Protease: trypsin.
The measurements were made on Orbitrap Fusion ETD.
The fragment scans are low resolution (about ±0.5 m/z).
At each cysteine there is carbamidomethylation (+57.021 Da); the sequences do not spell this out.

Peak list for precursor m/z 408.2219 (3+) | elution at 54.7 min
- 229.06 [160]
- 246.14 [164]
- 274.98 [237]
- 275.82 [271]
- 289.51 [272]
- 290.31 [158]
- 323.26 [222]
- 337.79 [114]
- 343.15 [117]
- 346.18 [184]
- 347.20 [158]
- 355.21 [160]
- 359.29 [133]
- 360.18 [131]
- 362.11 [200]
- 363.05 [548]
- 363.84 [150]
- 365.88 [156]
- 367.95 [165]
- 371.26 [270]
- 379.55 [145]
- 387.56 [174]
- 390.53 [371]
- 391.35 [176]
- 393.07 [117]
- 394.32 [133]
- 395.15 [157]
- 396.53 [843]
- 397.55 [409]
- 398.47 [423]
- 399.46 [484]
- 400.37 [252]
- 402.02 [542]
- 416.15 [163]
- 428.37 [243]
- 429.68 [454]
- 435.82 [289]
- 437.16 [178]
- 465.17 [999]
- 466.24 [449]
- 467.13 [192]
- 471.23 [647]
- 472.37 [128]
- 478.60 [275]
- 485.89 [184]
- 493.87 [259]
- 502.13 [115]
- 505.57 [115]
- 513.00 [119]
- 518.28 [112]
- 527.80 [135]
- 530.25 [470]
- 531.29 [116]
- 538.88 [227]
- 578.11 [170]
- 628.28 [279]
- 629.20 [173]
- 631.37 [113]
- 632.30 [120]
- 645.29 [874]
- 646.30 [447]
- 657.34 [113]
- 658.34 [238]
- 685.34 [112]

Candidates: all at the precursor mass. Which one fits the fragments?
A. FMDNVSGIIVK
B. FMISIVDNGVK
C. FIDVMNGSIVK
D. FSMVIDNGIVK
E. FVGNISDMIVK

D; FSMVIDNGIVK. How many b and y ions does each candidate match? 4 for A, 4 for B, 2 for C, 11 for D and 3 for E.

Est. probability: 99%
What each peak is: 246.14 y2, 323.26 y6²⁺, 359.29 y3, 416.15 y4, 429.68 y8²⁺, 465.17 b4, 530.25 y5, 531.29 y5 isotope, 578.11 b5, 645.29 y6, 646.30 y6 isotope